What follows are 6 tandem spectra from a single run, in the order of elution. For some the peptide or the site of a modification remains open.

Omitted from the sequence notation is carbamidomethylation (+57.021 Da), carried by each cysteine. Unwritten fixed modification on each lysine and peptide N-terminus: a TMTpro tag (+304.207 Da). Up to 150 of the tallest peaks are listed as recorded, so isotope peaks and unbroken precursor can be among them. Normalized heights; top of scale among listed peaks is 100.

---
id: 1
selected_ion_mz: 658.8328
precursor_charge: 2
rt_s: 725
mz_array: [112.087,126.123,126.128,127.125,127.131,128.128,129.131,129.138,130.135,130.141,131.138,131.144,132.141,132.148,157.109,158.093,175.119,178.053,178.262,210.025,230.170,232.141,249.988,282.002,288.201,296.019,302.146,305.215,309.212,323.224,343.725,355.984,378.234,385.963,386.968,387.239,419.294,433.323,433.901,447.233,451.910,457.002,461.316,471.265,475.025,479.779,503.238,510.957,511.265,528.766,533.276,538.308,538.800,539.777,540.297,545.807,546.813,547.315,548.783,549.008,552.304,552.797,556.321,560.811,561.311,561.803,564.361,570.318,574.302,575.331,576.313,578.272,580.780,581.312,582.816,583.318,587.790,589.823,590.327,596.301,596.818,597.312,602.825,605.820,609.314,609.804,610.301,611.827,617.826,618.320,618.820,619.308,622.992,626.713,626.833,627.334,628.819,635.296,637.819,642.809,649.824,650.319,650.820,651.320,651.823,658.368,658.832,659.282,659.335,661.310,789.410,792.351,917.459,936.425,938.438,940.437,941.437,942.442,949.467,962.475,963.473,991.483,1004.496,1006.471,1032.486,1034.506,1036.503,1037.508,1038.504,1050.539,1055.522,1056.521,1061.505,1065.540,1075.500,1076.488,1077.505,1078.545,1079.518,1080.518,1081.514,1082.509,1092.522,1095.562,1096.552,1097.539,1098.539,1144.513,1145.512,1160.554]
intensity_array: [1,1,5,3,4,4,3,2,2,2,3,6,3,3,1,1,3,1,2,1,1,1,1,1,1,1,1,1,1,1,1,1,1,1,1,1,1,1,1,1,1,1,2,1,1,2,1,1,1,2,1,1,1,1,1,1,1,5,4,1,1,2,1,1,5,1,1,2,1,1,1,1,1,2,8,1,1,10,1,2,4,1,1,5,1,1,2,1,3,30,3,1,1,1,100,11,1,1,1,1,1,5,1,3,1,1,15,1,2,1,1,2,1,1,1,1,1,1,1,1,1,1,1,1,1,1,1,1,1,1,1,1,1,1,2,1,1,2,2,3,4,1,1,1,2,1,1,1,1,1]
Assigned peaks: 112.087 immonium R-NH3, 126.123 reporter ion, 126.128 reporter ion, 127.125 reporter ion, 127.131 reporter ion, 128.128 reporter ion, 129.131 reporter ion, 129.138 reporter ion, 130.135 reporter ion, 130.141 reporter ion, 131.138 reporter ion, 131.144 reporter ion, 132.141 reporter ion, 132.148 reporter ion, 157.109 y_1-H2O, 158.093 y_1-NH3, 175.119 y_1, 232.141 y_2, 302.146 y_3-NH3, 305.215 intact tag, 433.323 a_1, 447.233 y_4, 461.316 b_1, 564.361 a_2, 575.331 b_2-NH3, 626.833 precursor-CH4SO++, 627.334 precursor-CH4SO++ isotope, 649.824 precursor-H2O++, 650.319 precursor-NH3++, 650.820 precursor-NH3++ isotope, 658.832 precursor++, 659.335 precursor++ isotope, 661.310 y_6-CH4SO, 792.351 y_7-CH4SO, 1078.545 b_7-CH4SO
Rank 1: RMMM(+15.99)QSGR
Posterior probability: 0.40
Alternative assignments: RMM(+15.99)MQSGR [0.30]; RM(+15.99)MMQSGR [0.15]
Positional isomers that this scan does not fully resolve.

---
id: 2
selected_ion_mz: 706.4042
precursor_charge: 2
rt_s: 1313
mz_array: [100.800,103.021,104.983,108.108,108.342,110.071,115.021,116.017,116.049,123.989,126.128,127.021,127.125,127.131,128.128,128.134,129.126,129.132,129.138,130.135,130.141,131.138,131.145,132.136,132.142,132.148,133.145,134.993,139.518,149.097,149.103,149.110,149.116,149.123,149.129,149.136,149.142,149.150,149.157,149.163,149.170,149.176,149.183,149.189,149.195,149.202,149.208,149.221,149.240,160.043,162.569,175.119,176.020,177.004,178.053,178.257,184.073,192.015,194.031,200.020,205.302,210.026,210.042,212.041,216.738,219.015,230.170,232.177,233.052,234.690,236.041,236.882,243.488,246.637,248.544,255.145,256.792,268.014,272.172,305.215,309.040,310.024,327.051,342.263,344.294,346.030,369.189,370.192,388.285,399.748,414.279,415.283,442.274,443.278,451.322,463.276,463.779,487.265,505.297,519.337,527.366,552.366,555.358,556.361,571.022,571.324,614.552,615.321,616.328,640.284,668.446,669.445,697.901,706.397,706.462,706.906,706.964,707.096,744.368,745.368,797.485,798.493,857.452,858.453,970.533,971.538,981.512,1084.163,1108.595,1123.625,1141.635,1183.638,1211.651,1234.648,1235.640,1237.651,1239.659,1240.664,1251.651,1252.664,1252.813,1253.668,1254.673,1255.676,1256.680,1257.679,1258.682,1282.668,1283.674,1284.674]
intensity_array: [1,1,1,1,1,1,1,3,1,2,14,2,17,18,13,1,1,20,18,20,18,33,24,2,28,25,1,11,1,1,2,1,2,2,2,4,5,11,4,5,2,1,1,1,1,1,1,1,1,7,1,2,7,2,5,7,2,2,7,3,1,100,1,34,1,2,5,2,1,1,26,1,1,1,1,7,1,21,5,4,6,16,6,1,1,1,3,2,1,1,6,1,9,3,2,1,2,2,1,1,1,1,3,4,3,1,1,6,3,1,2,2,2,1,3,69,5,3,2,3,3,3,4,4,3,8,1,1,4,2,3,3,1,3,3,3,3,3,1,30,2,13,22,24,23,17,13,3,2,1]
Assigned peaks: 110.071 immonium H, 126.128 reporter ion, 127.125 reporter ion, 127.131 reporter ion, 128.128 reporter ion, 128.134 reporter ion, 129.126 reporter ion, 129.132 reporter ion, 129.138 reporter ion, 130.135 reporter ion, 130.141 reporter ion, 131.138 reporter ion, 131.145 reporter ion, 132.136 reporter ion, 132.142 reporter ion, 132.148 reporter ion, 133.145 reporter ion, 175.119 y_1, 255.145 y_2-NH3, 272.172 y_2, 305.215 intact tag, 369.189 y_3-NH3, 370.192 y_3-NH3 isotope, 414.279 a_1, 415.283 a_1 isotope, 442.274 b_1, 443.278 b_1 isotope, 463.276 b_5++, 487.265 y_4, 527.366 a_2, 555.358 b_2, 615.321 y_5, 616.328 y_5 isotope, 668.446 b_3, 744.368 y_6, 797.485 b_4, 857.452 y_7, 858.453 y_7 isotope, 970.533 y_8
Rank 1: HLLEQTNPR
Posterior probability: 0.90
Modified residues: only the fixed ones | Formula: C55[13C]7H103N17[15N]2O18 | Matched intensity: 34%

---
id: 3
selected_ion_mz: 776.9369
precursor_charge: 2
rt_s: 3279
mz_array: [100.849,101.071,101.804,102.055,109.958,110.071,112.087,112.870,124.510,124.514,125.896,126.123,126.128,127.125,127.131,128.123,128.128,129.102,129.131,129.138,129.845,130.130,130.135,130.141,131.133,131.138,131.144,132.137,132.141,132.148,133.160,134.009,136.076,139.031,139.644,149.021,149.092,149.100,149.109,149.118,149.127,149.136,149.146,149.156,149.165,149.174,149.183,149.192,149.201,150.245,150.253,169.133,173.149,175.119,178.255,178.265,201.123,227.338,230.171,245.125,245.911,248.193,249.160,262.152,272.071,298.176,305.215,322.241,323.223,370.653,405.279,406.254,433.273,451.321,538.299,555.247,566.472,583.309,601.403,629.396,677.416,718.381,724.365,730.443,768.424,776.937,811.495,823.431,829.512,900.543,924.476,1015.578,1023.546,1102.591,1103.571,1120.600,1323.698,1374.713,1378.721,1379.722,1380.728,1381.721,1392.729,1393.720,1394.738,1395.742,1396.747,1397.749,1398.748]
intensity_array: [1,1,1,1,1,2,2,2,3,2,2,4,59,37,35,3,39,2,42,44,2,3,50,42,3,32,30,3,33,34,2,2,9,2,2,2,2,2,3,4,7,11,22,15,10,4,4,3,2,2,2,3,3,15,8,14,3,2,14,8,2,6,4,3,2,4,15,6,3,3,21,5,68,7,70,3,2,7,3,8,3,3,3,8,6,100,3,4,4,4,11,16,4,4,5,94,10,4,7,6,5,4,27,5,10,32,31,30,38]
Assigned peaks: 101.071 immonium Q, 112.087 immonium R-NH3, 126.123 reporter ion, 126.128 reporter ion, 127.125 reporter ion, 127.131 reporter ion, 128.123 reporter ion, 128.128 reporter ion, 129.131 reporter ion, 129.138 reporter ion, 130.130 reporter ion, 130.135 reporter ion, 130.141 reporter ion, 131.133 reporter ion, 131.138 reporter ion, 131.144 reporter ion, 132.137 reporter ion, 132.141 reporter ion, 132.148 reporter ion, 136.076 immonium Y, 175.119 y_1, 201.123 internal VT, 245.125 y_2-NH3, 262.152 y_2, 298.176 internal PVT, 305.215 intact tag, 405.279 a_1, 433.273 b_1, 538.299 y_4, 583.309 internal PVTVAD, 601.403 a_3, 629.396 b_3, 724.365 y_6, 730.443 b_4, 768.424 precursor-NH3++, 776.937 precursor++, 811.495 b_5-H2O, 823.431 y_7, 829.512 b_5, 900.543 b_6, 924.476 y_8, 1015.578 b_7, 1023.546 y_9, 1102.591 y_10-H2O, 1103.571 y_10-NH3, 1120.600 y_10
Rank 1: QPVTVADYISR
Posterior probability: 0.99
Modified residues: only the fixed ones | Formula: C63[13C]7H114N16[15N]2O21 | Matched intensity: 70%

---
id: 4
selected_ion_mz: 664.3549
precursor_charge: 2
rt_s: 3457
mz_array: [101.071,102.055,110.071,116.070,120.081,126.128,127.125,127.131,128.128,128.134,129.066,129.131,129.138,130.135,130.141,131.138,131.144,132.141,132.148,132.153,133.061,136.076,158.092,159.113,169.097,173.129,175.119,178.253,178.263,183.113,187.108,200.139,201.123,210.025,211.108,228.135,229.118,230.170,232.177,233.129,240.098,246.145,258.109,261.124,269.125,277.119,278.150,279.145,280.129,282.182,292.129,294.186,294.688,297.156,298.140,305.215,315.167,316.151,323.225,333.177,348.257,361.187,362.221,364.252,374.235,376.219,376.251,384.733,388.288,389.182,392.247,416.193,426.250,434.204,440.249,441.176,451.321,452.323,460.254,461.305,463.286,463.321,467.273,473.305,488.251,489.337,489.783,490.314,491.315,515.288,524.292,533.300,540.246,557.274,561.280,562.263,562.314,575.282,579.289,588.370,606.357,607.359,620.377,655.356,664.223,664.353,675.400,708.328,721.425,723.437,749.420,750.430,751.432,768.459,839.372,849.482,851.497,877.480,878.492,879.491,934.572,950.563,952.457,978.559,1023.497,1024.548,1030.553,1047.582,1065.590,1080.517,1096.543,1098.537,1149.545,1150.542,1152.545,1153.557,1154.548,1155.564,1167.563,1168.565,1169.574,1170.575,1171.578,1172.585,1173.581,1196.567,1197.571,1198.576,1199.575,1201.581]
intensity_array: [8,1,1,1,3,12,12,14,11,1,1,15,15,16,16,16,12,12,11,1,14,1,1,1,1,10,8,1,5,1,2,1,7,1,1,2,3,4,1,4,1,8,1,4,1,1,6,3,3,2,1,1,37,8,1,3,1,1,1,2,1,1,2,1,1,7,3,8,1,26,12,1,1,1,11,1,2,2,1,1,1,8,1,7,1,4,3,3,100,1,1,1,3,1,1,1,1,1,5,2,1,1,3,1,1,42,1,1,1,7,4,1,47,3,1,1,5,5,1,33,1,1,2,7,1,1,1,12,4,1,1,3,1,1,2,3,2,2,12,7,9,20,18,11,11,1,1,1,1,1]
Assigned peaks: 101.071 immonium Q, 102.055 immonium E, 120.081 immonium F, 126.128 reporter ion, 127.125 reporter ion, 127.131 reporter ion, 128.128 reporter ion, 128.134 reporter ion, 129.131 reporter ion, 129.138 reporter ion, 130.135 reporter ion, 130.141 reporter ion, 131.138 reporter ion, 131.144 reporter ion, 132.141 reporter ion, 132.148 reporter ion, 132.153 reporter ion, 158.092 y_1-NH3, 175.119 y_1, 305.215 intact tag, 348.257 a_1, 376.251 b_1, 434.204 y_3-NH3, 489.337 b_2, 561.280 y_4-H2O, 562.263 y_4-NH3, 579.289 y_4, 620.377 b_3, 655.356 precursor-H2O++, 664.353 precursor++, 708.328 y_5, 721.425 a_4, 749.420 b_4, 750.430 b_4 isotope, 839.372 y_6, 849.482 a_5, 877.480 b_5, 952.457 y_7, 1024.548 b_6
Rank 1: ALMEQFER
Posterior probability: 0.90
Modified residues: only the fixed ones | Formula: C52[13C]7H95N13[15N]2O17S | Matched intensity: 31%

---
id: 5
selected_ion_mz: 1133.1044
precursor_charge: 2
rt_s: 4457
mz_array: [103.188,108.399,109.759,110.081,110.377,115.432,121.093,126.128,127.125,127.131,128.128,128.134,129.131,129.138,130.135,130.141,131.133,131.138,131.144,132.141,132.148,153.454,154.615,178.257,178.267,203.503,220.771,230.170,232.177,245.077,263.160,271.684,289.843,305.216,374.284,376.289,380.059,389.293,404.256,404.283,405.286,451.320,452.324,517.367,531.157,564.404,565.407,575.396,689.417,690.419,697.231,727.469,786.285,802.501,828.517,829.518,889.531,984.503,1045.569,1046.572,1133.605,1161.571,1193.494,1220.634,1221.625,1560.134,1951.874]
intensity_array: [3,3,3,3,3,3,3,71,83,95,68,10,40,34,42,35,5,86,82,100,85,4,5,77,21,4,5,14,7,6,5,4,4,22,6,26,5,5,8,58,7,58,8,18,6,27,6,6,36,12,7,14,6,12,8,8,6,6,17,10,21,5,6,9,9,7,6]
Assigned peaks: 126.128 reporter ion, 127.125 reporter ion, 127.131 reporter ion, 128.128 reporter ion, 128.134 reporter ion, 129.131 reporter ion, 129.138 reporter ion, 130.135 reporter ion, 130.141 reporter ion, 131.133 reporter ion, 131.138 reporter ion, 131.144 reporter ion, 132.141 reporter ion, 132.148 reporter ion, 245.077 internal ED, 305.216 intact tag, 376.289 a_1, 404.283 b_1, 405.286 b_1 isotope, 451.320 y_1, 452.324 y_1 isotope, 517.367 b_2, 564.404 y_2, 565.407 y_2 isotope, 689.417 b_4, 690.419 b_4 isotope, 727.469 y_3, 802.501 b_5, 828.517 y_4, 889.531 b_6, 1045.569 y_6, 1046.572 y_6 isotope, 1220.634 b_9
Rank 1: VLGDLSSEDGCTYLK
Posterior probability: 0.99
Modified residues: only the fixed ones | Formula: C86[13C]14H163N19[15N]4O33S | Matched intensity: 81%

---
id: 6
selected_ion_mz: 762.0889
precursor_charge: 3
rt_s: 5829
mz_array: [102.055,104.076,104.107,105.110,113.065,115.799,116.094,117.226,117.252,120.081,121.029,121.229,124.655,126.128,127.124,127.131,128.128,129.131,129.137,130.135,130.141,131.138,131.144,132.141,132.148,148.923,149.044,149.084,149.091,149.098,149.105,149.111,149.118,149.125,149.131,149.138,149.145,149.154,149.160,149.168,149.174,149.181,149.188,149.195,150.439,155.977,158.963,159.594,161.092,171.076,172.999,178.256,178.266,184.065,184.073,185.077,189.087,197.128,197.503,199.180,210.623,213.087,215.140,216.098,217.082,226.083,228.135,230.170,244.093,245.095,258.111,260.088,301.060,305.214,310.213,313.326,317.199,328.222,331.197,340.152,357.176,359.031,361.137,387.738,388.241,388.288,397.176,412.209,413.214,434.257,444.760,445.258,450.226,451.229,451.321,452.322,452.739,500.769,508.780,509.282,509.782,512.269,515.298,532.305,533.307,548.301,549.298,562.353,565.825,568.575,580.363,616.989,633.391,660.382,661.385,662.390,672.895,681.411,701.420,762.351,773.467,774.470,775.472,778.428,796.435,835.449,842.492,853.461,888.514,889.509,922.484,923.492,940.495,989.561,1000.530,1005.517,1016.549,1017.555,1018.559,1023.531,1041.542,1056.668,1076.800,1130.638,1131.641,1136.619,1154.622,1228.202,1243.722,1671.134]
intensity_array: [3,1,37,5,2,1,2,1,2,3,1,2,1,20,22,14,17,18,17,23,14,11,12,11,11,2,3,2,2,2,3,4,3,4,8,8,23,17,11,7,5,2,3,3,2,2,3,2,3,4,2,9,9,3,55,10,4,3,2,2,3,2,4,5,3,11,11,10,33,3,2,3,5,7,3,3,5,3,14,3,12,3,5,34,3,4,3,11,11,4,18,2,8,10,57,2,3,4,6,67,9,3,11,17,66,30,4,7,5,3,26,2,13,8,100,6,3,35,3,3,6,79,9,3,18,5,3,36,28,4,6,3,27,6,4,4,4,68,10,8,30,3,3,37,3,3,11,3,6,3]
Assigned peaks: 102.055 immonium E, 126.128 reporter ion, 127.124 reporter ion, 127.131 reporter ion, 128.128 reporter ion, 129.131 reporter ion, 129.137 reporter ion, 130.135 reporter ion, 130.141 reporter ion, 131.138 reporter ion, 131.144 reporter ion, 132.141 reporter ion, 132.148 reporter ion, 161.092 internal TS-CO, 171.076 internal TS-H2O, 189.087 internal TS, 197.128 internal LT-H2O, 215.140 internal LT, 216.098 internal NE-CO, 217.082 internal DT, 226.083 internal NE-H2O, 228.135 internal NI, 244.093 internal NE, 245.095 internal NE isotope, 260.088 internal SGD, 305.214 intact tag, 310.213 internal LLT-H2O, 328.222 internal LLT, 357.176 internal INE, 361.137 internal TSGD, 434.257 b_1, 451.321 y_1, 452.322 y_1 isotope, 512.269 y_7-H2O++, 548.301 b_2, 562.353 y_2-H2O, 580.363 y_2, 633.391 a_3, 661.385 b_3, 662.390 b_3 isotope, 681.411 y_3, 774.470 b_4, 775.472 b_4 isotope, 778.428 y_4-H2O, 796.435 y_4, 835.449 y_5-H2O, 853.461 y_5, 888.514 b_5, 922.484 y_6-H2O, 923.492 y_6-H2O isotope, 940.495 y_6, 989.561 a_6, 1000.530 b_6-NH3, 1017.555 b_6, 1018.559 b_6 isotope, 1023.531 y_7-H2O, 1041.542 y_7, 1130.638 b_7, 1131.641 b_7 isotope, 1136.619 y_8-H2O, 1154.622 y_8, 1243.722 b_8
Rank 1: ENIINELLTSGDTEK
Posterior probability: 0.99
Modified residues: only the fixed ones | Formula: C86[13C]14H168N20[15N]4O35 | Matched intensity: 60%

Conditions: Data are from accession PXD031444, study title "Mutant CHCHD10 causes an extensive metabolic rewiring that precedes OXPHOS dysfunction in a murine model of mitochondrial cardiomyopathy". The sample was obtained from Mus musculus. The sample: material: heart. Peptides were produced with trypsin as the protease. The fragmentation method was HCD, and the measurements were made on Orbitrap Fusion Lumos.